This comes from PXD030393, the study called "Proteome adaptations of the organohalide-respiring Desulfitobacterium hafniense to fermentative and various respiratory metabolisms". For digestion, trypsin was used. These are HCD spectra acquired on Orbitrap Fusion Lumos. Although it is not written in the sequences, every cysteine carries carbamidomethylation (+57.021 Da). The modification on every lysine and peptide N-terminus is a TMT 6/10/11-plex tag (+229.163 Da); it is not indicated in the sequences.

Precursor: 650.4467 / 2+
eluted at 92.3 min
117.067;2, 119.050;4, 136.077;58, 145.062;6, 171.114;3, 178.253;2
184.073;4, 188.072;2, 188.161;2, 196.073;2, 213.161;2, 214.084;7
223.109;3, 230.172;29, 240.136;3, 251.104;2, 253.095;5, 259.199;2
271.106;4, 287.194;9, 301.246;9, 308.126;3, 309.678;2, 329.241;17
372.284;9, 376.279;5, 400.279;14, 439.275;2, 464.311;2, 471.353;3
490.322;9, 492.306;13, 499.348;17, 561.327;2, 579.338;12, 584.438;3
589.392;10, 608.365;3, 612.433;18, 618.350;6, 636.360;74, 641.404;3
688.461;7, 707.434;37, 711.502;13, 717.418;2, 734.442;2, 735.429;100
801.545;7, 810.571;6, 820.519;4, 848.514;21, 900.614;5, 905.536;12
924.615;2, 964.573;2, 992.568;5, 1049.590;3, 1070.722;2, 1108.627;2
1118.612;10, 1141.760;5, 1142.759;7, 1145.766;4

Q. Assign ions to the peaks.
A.
  376.279 y1 +K
  490.322 y2 +N
  589.392 y3 +V
  688.461 y4 +V
  801.545 y5 +L
  900.614 y6 +V
  287.194 b1 +G
  400.279 b2 +I
  499.348 b3 +V
  612.433 b4 +L
  711.502 b5 +V
  810.571 b6 +V
  924.615 b7 +N
  259.199 a1
  372.284 a2
  471.353 a3
  584.438 a4
  230.172 tag ion

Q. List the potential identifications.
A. GIVLVVNK
Match probability: 99%